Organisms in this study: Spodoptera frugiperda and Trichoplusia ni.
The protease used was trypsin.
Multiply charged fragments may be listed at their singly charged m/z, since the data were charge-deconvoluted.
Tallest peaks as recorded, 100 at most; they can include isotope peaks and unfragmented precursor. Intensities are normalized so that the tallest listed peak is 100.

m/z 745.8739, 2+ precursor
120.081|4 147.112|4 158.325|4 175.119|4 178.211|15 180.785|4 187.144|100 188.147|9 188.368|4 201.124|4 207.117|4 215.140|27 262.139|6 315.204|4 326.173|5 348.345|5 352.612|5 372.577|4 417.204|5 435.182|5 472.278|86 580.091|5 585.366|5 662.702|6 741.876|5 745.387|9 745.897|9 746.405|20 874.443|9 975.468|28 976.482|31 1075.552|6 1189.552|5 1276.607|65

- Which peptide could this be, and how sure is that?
  TLSDVTEC[+57.0215]LPLDK, 0.99

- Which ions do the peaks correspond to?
  y(1) = 147.112, a(2) = 187.144, a(2) isotope = 188.147, int LS = 201.124, b(2) = 215.140, y(2) = 262.139, int PLD = 326.173, b(4) = 417.204, y(4) = 472.278, y(5) = 585.366, y(7) = 874.443, y(8) = 975.468, y(11) = 1276.607